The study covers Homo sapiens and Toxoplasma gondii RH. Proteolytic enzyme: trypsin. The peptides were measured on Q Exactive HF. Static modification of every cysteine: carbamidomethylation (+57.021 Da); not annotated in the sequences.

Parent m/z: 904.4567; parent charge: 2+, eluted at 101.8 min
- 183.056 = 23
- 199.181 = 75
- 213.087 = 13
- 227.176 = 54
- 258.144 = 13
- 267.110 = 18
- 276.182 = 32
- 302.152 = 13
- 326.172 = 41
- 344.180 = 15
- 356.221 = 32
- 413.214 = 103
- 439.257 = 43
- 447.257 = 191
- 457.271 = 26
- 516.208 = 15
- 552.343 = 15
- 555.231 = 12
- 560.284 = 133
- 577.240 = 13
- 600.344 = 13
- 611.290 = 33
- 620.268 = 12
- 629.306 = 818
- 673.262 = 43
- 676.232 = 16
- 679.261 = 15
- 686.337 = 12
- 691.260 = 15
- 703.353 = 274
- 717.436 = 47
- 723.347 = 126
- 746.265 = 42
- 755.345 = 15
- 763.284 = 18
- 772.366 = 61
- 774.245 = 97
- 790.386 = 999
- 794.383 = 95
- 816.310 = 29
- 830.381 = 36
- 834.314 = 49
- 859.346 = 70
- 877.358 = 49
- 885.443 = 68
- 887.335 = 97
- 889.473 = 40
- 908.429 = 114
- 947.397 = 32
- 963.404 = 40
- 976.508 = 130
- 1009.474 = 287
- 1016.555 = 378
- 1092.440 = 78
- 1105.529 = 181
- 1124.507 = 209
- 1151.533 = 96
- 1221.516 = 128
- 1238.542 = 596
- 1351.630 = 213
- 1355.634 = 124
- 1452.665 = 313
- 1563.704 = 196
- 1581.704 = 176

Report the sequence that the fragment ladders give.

Precursor: m/z 904.4567; charge: 2+; neutral mass: 1806.899 Da.

The y series is read from the C-terminus and starts from water plus a proton (19.018):
y? 413.214: +394.196 = a gap of unknown composition
y? 560.284: +147.070 = F
y? 723.347: +163.063 = Y
y? 794.383: +71.036 = A
y? 908.429: +114.046 = N
y? 1009.474: +101.045 = T
y? 1124.507: +115.033 = D
y? 1238.542: +114.035 = N
y? 1351.630: +113.088 = L/I
y? 1452.665: +101.035 = T
y? 1581.704: +129.039 = E
Subtracting the last y ion from MH+: 226.20 = a gap of unknown composition

b series (read from the N-terminus; start 1.007, a proton):
b2 227.176: +226.169 = maybe L/I + L/I
b3 356.221: +129.045 = E
b4 457.271: +101.050 = T

The steps fix (226.169 Da)ETLNDTNAYF(394.196 Da), where a mass stands for residues that they leave open. L = Leu or Ile.

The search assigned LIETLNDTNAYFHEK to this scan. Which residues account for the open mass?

- LI: calculated 226.168, observed 226.169
- HEK: calculated 394.196, observed 394.196
Calculated mass 1806.879 Da; observed 1806.899 Da.

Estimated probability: 0.90
Peak annotations:
mz,ion
413.21,y3
560.28,y4
723.35,y5
794.38,y6
908.43,y7
1009.47,y8
1124.51,y9
1238.54,y10
1351.63,y11
1452.67,y12
1581.70,y13
227.18,b2
356.22,b3
457.27,b4
258.14,y2-H2O
1221.52,y10-NH3
1563.70,y13-H2O
439.26,b4-H2O
552.34,b5-H2O
199.18,a2
267.11,internal HE
326.17,internal IET-H2O
344.18,internal IET
577.24,internal YFHE